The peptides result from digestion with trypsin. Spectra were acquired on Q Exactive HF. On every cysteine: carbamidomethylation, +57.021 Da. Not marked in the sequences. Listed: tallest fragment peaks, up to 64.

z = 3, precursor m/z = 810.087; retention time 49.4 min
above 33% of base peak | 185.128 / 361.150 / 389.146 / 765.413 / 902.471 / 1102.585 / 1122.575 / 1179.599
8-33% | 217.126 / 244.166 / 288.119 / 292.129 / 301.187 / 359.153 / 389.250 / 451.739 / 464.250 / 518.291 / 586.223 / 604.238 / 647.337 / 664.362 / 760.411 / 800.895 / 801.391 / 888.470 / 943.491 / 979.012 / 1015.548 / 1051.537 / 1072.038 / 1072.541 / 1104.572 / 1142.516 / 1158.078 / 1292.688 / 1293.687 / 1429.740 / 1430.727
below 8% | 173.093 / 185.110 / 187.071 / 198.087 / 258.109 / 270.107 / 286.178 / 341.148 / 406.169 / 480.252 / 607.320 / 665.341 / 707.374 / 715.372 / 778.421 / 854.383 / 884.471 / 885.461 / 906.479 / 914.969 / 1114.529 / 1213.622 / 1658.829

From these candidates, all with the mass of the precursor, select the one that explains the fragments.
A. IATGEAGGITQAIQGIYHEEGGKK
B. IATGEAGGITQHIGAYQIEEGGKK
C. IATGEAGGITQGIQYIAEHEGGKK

The answer is IATGEAGGITQHIGAYQIEEGGKK, option B. How many b and y ions does each candidate match? 14 for A, 19 for B and 13 for C.

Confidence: near certain
Identified fragments:
- 185.128: b2
- 258.109: internal-GEA
- 270.107: internal-TGE-H2O
- 286.178: b3
- 288.119: internal-TGE
- 292.129: internal-GAY
- 359.153: internal-ATGE
- 389.250: y4
- 480.252: internal-ITQH
- 518.291: y5
- 647.337: y6
- 715.372: y13 2+
- 760.411: y7
- 888.470: y8
- 906.479: y17-NH3 2+
- 914.969: y17 2+
- 943.491: y18 2+
- 979.012: y19 2+
- 1051.537: y9
- 1072.038: y21 2+
- 1072.541: y21 2+ M+1
- 1104.572: y10-H2O
- 1122.575: y10
- 1158.078: y23 2+
- 1179.599: y11
- 1292.688: y12
- 1293.687: y12 M+1
- 1429.740: y13
- 1658.829: y15